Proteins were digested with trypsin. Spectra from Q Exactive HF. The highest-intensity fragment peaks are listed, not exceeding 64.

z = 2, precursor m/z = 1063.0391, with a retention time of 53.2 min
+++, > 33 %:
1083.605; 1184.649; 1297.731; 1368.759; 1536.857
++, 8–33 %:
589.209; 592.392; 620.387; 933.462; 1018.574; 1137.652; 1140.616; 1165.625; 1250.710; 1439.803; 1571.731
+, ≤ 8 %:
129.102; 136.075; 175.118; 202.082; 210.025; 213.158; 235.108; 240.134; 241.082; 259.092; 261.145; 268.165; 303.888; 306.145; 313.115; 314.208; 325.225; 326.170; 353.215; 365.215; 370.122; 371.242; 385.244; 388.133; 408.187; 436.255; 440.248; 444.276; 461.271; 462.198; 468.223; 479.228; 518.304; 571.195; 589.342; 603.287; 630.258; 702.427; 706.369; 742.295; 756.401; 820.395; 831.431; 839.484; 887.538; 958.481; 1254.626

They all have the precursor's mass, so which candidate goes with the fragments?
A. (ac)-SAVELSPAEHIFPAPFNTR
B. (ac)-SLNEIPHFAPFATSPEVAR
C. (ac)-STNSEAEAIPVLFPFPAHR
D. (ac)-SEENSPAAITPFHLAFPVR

(ac)-SEENSPAAITPFHLAFPVR, listed as D.

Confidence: 99%
Matched peaks: 175.118 = y1 | 371.242 = y3 | 518.304 = y4 | 589.342 = y5 | 702.427 = y6 | 839.484 = y7 | 1083.605 = y9 | 1184.649 = y10 | 1297.731 = y11 | 1368.759 = y12 | 1439.803 = y13 | 1536.857 = y14 | 259.092 = b2 | 388.133 = b3 | 589.209 = b5 | 241.082 = b2-H2O | 370.122 = b3-H2O | 571.195 = b5-H2O | 202.082 = internal NS | 240.134 = internal PAA | 353.215 = internal PAAI